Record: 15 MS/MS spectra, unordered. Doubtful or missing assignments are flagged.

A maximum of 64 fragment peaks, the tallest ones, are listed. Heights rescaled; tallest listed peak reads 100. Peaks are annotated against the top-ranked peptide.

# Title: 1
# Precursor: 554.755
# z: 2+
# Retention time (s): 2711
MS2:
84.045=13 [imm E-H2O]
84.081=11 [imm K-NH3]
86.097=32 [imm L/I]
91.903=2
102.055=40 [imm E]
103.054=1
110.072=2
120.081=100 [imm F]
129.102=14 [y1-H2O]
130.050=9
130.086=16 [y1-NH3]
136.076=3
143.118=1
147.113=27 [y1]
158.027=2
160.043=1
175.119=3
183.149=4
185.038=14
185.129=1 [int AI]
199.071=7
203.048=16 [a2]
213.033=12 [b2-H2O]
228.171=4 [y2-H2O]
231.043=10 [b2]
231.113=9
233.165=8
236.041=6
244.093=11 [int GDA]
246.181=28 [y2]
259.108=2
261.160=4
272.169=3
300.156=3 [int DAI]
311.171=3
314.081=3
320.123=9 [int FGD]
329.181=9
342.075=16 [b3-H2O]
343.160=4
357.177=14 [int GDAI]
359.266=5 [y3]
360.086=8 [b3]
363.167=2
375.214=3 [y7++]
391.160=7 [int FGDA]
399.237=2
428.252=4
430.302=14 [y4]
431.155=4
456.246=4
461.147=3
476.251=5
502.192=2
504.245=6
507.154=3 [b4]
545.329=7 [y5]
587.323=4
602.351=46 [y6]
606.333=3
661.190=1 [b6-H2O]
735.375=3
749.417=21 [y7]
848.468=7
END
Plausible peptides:
#1 C(pyrocam)SEFGDAIVK, probability 75%

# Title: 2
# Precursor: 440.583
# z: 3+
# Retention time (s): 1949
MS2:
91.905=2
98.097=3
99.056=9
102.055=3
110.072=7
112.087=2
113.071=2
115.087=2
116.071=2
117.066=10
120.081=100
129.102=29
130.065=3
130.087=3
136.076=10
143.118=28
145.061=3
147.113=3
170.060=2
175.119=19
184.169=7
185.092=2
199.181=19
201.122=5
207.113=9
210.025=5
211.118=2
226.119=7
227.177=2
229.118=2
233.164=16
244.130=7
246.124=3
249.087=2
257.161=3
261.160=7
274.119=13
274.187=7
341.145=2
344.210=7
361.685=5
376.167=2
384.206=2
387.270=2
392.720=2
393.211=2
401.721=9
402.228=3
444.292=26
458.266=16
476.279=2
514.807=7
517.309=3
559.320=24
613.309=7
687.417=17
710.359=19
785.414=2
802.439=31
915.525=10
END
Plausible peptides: unknown

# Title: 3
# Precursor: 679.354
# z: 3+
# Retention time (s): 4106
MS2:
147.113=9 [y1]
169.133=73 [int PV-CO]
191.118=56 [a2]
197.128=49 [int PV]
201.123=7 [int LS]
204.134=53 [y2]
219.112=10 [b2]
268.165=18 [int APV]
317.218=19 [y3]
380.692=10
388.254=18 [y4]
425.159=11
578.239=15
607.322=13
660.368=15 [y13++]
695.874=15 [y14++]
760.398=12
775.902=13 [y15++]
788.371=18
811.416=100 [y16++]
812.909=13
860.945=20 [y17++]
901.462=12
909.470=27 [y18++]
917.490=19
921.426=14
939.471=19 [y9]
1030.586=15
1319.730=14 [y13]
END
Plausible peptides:
#1 FAPVAC(cam)AGPLLSAELEALGK, carrying a sodium ion in place of a proton (+21.982 Da) at an undetermined site, probability 90%

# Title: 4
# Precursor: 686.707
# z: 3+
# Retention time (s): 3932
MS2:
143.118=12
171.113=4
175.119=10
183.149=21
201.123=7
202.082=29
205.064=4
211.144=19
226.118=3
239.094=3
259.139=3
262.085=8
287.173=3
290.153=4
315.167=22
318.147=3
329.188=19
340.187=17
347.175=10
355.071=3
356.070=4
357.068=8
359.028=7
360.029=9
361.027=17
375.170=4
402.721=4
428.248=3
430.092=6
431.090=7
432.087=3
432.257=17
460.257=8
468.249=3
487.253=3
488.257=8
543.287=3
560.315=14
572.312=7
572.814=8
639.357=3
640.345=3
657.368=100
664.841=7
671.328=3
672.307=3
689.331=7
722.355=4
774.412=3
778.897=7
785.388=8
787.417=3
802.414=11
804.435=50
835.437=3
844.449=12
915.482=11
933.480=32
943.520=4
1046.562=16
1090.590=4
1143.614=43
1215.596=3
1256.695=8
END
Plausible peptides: unknown

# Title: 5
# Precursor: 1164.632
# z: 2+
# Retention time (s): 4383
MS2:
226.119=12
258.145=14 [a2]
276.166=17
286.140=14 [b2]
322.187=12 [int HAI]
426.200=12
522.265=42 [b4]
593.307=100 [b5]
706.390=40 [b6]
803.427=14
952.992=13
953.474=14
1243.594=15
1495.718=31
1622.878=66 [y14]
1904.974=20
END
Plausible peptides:
#1 (cam)-DLVHAIPYYAIQQGLLTVEK, probability 30%
#2 D(cam)LVHAIPYYAIQQGLLTVEK, probability 5%

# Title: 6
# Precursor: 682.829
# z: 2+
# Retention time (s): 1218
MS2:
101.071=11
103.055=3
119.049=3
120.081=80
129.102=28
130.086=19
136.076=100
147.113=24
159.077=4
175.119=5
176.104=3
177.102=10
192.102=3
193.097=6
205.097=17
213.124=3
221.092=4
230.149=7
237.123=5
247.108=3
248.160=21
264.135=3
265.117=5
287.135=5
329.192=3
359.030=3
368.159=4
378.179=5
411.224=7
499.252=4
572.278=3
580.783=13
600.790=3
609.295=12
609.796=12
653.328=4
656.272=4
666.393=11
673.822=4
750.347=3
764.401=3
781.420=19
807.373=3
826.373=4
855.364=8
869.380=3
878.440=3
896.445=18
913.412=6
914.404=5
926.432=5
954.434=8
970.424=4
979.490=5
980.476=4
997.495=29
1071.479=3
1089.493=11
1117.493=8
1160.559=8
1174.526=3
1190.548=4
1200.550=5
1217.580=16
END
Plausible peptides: unidentified

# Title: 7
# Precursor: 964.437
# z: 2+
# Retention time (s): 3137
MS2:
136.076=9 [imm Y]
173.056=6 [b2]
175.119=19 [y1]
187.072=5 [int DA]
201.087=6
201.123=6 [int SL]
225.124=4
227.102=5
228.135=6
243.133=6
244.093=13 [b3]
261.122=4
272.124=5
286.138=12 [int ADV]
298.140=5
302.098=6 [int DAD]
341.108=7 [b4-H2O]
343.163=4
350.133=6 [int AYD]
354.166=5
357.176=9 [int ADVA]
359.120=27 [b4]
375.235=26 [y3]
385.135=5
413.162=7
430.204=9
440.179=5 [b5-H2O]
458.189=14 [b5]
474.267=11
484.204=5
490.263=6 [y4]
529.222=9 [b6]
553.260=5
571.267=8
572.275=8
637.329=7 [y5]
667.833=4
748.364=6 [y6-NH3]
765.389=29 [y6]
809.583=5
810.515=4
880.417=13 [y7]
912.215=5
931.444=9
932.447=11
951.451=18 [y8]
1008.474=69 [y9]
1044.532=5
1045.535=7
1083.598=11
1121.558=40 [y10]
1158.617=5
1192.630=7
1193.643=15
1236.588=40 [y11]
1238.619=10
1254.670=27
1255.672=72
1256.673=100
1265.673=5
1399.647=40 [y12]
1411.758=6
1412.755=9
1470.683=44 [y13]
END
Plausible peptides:
#1 GDADVAYDLGADQFN(deam)SLR, probability 99%
Modified residues: deamidation on N15; Molecular formula: C82H122N22O32; Theoretical neutral mass: 1926.8596 Da; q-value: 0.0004

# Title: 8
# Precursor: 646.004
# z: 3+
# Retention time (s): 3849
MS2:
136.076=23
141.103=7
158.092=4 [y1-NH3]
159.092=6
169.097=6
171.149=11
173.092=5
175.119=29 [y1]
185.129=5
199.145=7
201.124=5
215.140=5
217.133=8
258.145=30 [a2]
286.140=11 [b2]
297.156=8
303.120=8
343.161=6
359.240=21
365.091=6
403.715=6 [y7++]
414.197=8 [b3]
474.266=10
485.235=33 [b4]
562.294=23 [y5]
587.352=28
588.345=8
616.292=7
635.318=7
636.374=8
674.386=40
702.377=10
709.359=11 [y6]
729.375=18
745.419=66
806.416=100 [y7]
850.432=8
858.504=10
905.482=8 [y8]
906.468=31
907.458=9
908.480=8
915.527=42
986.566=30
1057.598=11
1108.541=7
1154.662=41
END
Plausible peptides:
#1 (cam)-DLQALNATFVPFSAQTR, probability 50%
#2 D(cam)LQALNATFVPFSAQTR, probability 20%

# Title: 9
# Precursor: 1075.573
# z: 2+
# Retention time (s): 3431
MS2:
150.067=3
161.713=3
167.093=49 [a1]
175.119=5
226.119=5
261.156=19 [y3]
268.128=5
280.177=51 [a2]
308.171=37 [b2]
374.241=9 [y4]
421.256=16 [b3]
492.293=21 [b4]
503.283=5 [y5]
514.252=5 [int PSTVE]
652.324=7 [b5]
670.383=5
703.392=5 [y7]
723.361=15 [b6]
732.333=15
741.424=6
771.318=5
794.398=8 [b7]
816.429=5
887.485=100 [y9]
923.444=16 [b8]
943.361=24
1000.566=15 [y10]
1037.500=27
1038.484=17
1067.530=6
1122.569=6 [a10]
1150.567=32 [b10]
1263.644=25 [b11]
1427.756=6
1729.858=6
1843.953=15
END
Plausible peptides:
#1 (cam)-HILAC(cam)AAENIIPSTVELGGK, probability 40%
#2 H(cam)ILAC(cam)AAENIIPSTVELGGK, probability 30%

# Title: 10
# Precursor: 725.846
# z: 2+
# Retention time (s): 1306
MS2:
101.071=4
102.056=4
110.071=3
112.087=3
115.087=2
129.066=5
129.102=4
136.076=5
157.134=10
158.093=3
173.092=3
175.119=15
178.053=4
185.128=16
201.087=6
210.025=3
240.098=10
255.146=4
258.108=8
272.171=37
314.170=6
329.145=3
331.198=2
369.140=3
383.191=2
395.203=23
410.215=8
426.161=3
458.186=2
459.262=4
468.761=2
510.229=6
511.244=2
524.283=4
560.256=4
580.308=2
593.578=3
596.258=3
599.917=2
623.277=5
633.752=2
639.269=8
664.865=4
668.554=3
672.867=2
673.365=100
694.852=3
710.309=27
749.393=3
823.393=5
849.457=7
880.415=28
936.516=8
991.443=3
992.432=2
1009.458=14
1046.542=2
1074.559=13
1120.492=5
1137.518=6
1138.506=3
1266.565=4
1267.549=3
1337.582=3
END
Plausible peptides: no reliable match

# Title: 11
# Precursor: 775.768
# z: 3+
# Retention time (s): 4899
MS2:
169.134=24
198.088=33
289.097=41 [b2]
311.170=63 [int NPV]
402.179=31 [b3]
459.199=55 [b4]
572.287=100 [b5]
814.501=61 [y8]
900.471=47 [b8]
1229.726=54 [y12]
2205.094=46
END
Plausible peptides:
#1 (cam)-AC(cam)IGIITNPVNTTVAIAAEVLK, probability 40%

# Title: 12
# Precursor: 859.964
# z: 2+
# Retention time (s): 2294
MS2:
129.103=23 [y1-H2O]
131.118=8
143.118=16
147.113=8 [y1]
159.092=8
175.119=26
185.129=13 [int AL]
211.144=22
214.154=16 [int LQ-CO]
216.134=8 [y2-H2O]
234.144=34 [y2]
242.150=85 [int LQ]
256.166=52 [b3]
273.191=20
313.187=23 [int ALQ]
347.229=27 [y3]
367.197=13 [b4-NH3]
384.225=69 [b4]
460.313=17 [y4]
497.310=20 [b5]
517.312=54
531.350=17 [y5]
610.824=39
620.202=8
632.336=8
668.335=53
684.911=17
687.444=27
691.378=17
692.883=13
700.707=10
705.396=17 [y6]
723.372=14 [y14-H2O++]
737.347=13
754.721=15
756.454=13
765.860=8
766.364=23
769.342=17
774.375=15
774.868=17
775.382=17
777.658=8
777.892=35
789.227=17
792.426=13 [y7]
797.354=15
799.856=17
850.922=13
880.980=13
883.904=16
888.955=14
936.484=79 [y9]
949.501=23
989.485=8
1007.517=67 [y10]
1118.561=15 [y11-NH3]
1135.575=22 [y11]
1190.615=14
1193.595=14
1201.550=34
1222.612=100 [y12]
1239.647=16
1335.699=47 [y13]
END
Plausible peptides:
#1 AALQISQAGSSC(pam)ALLSK, probability 90%
Modified residues: propionamide on C12; Molecular formula: C72H127N21O25S; Theoretical neutral mass: 1717.9033 Da; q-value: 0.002

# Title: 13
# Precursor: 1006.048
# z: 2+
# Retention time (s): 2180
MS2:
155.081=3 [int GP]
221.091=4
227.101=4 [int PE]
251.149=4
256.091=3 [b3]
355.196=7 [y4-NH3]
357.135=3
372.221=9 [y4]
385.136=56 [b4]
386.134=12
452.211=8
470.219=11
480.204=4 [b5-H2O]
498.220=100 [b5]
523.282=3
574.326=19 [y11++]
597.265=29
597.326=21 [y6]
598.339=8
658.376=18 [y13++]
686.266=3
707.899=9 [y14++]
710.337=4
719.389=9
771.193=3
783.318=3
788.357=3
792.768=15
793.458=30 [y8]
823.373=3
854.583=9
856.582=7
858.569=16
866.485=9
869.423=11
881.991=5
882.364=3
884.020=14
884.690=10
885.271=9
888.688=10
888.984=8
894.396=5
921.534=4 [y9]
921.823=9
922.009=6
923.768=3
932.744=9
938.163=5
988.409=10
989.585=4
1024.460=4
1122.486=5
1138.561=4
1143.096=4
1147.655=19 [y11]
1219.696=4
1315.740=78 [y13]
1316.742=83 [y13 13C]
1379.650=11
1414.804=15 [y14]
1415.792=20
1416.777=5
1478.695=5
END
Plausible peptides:
#1 TN(-nh3)GELVVPAPEKPVPQGPAK, probability 70%

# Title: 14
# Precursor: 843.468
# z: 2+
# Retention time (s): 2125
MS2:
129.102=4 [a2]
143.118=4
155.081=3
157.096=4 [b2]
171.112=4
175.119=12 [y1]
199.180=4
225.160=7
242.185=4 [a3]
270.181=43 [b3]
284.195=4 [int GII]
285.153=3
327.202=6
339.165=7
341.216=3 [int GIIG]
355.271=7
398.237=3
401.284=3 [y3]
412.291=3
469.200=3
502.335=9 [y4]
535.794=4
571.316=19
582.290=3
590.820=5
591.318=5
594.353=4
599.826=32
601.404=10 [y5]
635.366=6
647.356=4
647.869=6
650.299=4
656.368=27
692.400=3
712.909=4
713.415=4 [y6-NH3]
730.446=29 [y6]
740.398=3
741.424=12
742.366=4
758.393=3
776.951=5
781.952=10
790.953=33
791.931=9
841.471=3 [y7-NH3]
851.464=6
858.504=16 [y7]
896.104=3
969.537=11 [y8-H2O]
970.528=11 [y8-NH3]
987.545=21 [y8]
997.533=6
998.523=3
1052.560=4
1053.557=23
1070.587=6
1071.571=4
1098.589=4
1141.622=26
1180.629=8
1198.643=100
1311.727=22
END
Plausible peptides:
#1 VGIIGAM(cam)EQEVTLLR, probability 45%
#2 (cam)-VGIIGAMEQEVTLLR, probability 15%

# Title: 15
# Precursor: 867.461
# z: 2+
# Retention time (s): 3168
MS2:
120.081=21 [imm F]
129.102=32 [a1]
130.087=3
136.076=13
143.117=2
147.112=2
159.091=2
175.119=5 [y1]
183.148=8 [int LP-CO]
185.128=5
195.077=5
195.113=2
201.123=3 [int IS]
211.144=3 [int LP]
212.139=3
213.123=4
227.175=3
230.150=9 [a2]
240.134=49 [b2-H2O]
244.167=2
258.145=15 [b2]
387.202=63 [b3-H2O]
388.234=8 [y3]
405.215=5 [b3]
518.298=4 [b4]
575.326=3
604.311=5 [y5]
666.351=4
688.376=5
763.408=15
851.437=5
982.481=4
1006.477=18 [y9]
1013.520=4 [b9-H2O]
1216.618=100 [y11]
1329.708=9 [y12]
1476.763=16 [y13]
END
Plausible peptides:
#1 (cam)-VTFLPISSEVTDVNR, probability 70%

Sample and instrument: Enzyme used for proteolysis: trypsin. The measurements used Q Exactive HF as the mass spectrometer and HCD for fragmentation.